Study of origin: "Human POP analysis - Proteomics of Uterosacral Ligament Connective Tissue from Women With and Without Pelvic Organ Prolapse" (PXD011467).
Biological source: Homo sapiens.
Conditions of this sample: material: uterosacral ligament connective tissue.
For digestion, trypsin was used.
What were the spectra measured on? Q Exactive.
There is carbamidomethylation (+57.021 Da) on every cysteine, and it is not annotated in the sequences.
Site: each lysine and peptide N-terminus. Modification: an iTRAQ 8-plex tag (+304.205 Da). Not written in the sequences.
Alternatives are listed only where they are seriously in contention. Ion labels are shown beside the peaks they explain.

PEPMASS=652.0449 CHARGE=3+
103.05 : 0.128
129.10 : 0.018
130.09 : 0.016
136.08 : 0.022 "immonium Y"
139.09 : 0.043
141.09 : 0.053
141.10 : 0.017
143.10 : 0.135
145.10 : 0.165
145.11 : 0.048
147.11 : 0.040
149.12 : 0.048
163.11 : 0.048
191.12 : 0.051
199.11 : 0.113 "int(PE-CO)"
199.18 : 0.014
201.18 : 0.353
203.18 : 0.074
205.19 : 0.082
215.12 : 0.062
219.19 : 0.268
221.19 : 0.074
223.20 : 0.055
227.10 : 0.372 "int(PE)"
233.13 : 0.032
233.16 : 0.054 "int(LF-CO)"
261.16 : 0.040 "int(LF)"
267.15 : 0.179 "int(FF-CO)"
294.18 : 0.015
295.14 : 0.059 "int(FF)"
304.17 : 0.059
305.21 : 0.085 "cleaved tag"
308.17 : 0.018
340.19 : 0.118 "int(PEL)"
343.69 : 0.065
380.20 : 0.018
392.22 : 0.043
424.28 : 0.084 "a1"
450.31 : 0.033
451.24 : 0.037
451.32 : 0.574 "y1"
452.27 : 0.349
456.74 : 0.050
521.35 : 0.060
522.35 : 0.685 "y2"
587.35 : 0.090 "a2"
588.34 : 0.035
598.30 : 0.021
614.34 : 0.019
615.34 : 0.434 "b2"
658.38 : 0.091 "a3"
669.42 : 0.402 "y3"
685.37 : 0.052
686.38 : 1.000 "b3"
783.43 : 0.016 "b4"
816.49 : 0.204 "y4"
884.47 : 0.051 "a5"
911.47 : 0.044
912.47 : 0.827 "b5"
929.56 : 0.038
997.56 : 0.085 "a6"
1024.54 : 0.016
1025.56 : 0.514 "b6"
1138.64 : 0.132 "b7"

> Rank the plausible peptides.
FYAPELLFFAK
Est. probability: 99%

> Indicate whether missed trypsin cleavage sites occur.
Zero missed sites.

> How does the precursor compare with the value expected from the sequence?
Calculated m/z: 652.0481; error: -4.9 ppm.